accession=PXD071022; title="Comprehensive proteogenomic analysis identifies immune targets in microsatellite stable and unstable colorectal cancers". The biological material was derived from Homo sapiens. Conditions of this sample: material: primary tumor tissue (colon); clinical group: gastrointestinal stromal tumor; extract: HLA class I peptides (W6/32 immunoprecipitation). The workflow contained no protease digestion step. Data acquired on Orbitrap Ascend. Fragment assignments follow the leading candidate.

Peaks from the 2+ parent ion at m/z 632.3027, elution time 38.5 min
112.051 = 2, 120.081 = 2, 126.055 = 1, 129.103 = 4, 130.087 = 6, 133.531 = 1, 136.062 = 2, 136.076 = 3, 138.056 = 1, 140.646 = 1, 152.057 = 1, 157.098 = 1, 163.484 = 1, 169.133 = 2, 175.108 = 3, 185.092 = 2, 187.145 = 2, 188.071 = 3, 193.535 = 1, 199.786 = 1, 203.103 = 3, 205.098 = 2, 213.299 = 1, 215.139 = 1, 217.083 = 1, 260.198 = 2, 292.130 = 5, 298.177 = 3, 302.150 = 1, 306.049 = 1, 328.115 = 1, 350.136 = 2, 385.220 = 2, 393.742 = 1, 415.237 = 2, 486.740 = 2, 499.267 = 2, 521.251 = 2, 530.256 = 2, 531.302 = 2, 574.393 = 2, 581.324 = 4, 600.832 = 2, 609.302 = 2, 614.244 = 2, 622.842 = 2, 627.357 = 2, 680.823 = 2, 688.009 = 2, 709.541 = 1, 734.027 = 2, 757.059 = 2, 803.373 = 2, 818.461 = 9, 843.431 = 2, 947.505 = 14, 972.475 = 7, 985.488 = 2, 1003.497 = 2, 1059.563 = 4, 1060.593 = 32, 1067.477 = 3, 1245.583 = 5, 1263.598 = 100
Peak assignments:
ion	m/z
y1	205.10
y2	292.13
b3	385.22
b8++	486.74
b4	499.27
b9-H2O++	521.25
b9++	530.26
b5	627.36
b7	843.43
b8	972.48
precursor	1263.60
Candidates:
  RLDNKESESW | very likely
Mods: none | Cleavages seen: 6 of 9 | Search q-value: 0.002 | Protein: Zinc transporter ZIP13 (SLC39A13, Q96H72) | Protein's organism: Homo sapiens | Neutral mass: 1262.591 Da | Stretches of unproven order: R1-D3, E6-S7
Further peaks fit a co-eluting peptide: TTIEEDKSVLK [z=2] - b2 203.10, y2 260.20, y5 574.39, y7 818.46, y8 947.51, b9 1003.50, y9 1060.59